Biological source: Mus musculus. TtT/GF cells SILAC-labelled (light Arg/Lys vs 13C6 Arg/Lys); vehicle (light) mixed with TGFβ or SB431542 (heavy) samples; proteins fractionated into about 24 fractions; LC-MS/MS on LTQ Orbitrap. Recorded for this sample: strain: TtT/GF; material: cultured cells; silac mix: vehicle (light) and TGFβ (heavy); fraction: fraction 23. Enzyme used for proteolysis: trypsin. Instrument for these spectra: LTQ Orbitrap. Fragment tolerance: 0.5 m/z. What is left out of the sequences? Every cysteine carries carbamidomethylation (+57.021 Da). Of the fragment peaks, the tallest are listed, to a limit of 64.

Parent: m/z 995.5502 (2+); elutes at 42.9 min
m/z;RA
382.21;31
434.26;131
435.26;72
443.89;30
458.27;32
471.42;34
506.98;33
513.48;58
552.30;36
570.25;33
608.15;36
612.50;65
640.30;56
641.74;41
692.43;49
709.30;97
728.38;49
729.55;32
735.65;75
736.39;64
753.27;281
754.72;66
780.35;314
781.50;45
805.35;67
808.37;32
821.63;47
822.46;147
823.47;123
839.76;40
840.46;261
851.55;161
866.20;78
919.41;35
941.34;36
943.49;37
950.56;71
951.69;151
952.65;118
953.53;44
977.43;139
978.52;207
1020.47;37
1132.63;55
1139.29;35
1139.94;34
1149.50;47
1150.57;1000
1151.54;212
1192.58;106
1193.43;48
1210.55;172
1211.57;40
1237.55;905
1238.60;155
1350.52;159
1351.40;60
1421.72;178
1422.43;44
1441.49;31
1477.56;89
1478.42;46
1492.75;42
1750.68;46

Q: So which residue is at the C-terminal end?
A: Lysine, i.e. K.

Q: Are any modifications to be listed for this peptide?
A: Yes, modified as follows: a heavy SILAC label on K20.

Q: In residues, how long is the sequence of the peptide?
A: The peptide is 20 residues long.

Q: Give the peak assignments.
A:
b5-NH3	552.30
b6	640.30
b7-NH3	736.39
b7	753.27
y8	780.35
y8 M+1	781.50
b8-H2O	822.46
b8	840.46
y9	851.55
b9-H2O	919.41
b10-H2O	1020.47
y12-H2O	1132.63
y12	1150.57
y12 M+1	1151.54
b12-H2O	1192.58
b12	1210.55
b12 M+1	1211.57
y13	1237.55
y13 M+1	1238.60
y14	1350.52
y14 M+1	1351.40
y15	1421.72
b15	1477.56
b15 M+1	1478.42
y16	1492.75
b18	1750.68

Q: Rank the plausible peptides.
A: LQQQAALSPTTAPAVSSVSK(+6)
Est. probability: 99%
Also possible: none

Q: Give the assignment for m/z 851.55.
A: m/z 851.55 is y9: the last 9 residues (APAVSSVSK), charge 1+.

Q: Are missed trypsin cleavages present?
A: No missed sites.

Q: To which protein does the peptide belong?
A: Transcriptional repressor p66-beta (Gatad2b, Q8VHR5), residues 480 to 499.